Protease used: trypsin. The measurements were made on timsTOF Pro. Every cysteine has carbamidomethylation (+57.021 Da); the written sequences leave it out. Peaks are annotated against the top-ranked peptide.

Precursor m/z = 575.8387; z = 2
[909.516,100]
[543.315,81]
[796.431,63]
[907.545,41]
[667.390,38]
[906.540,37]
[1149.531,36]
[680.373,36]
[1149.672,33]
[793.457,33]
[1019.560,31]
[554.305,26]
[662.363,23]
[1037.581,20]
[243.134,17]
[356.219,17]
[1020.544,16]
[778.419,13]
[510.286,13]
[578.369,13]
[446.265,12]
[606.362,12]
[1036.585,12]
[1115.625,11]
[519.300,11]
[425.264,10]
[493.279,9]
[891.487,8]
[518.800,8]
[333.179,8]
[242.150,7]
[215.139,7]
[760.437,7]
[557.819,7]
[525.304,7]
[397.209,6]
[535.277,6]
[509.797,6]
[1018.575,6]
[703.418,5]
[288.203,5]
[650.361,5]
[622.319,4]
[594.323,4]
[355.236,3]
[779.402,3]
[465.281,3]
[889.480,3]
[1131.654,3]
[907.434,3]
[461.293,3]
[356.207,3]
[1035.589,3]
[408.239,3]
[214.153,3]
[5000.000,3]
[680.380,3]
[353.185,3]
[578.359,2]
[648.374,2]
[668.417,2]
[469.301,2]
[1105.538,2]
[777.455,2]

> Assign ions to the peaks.
a2 214.153 | b2 242.150 | y2 288.203 | b3 355.236 | y3-NH3 408.239 | y3 425.264 | int LEHL 493.279 | y8-H2O++ 510.286 | y4 554.305 | y5-NH3 650.361 | y5 667.390 | y6-H2O 778.419 | y6-NH3 779.402 | y6 796.431 | y7 909.516 | y8-H2O 1019.560 | y8-NH3 1020.544 | y8 1037.581

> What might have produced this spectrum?
LQLELEHLR
Match probability: 90%
Probably mixed in: IELLHPLGEK/2 at m/z 574.84, with b2 243.134 | y3 333.179 | b3 356.219 | y4 446.265 | b4 469.301 | y5 543.315 | b5 606.362 | y6 680.373 | b6 703.418 | y7 793.457 | y8 906.540 | y9 1035.589